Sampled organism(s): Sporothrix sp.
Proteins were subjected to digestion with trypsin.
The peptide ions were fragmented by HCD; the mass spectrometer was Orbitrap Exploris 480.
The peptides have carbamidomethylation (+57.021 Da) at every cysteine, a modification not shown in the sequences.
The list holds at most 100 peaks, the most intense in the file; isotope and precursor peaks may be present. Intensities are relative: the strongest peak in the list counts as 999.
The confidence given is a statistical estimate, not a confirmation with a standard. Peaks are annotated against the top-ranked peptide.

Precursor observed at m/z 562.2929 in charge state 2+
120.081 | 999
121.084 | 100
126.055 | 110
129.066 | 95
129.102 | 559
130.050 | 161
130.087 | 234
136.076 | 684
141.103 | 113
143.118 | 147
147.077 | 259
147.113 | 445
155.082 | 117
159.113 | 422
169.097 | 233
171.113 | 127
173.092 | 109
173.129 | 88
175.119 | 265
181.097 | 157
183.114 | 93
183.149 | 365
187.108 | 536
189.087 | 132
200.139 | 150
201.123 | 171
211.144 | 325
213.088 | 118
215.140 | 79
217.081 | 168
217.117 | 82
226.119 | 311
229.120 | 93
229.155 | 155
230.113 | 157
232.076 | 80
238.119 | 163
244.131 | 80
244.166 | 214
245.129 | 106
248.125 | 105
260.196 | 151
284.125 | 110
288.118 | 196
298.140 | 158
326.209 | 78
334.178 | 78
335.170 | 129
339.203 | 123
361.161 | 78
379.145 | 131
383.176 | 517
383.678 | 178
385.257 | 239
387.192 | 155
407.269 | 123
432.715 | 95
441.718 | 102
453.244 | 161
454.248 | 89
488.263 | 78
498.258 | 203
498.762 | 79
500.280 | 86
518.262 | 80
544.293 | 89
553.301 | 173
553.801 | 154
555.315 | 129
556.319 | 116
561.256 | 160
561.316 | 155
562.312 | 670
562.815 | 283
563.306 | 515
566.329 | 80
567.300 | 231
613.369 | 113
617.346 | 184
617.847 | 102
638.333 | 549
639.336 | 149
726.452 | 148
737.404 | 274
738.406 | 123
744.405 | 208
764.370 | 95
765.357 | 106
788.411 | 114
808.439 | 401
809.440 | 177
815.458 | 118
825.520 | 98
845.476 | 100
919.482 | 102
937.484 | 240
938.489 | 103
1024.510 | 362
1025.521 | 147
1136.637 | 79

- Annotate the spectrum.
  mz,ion
120.081,imm. F
121.084,imm. F isotope
129.102,y1-H2O
130.087,y1-NH3
147.113,y1
159.113,a2
169.097,b2-H2O
187.108,b2
260.196,y2
288.118,internal-SEA
298.140,b3-H2O
379.145,internal-ACF
387.192,b4
407.269,y3
553.301,precursor-H2O++
553.801,precursor-H2O++ isotope
567.300,y4
638.333,y5
639.336,y5 isotope
737.404,y6
738.406,y6 isotope
808.439,y7
809.440,y7 isotope
919.482,y8-H2O
937.484,y8
938.489,y8 isotope
1024.510,y9
1025.521,y9 isotope

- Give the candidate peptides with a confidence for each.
  VSEAVACFLK (secure, 99%)

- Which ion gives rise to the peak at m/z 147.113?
  The ion y1 accounts for m/z 147.113: the last residue (K), charge 1+.

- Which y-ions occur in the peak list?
  y1, y2, y3, y4, y5, y6, y7, y8 and y9.

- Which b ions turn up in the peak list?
  b2 and b4.